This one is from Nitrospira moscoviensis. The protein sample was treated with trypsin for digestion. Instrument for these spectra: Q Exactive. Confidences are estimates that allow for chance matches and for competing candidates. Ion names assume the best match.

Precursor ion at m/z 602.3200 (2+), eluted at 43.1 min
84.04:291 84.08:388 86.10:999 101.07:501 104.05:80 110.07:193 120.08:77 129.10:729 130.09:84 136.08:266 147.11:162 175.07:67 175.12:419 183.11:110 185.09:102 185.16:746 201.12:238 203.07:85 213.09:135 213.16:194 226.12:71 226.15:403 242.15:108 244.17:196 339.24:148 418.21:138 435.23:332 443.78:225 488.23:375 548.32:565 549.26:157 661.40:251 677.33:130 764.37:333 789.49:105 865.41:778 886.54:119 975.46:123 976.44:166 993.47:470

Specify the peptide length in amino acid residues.
Residue count: 10.

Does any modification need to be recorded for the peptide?
No reportable modification.

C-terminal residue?
Arginine, symbol R.

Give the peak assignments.
175.12 -> y1 +R; 548.32 -> y4 +PYL; 661.40 -> y5 +L; 789.49 -> y6 +K; 886.54 -> y7 +P; 443.78 -> y7^2; 203.07 -> b2 +SD; 175.07 -> a2; 339.24 -> internal PKL; 84.08 -> K-NH3 immonium; 86.10 -> L/I immonium; 136.08 -> Y immonium

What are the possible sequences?
SDDPKLPYLR [99%]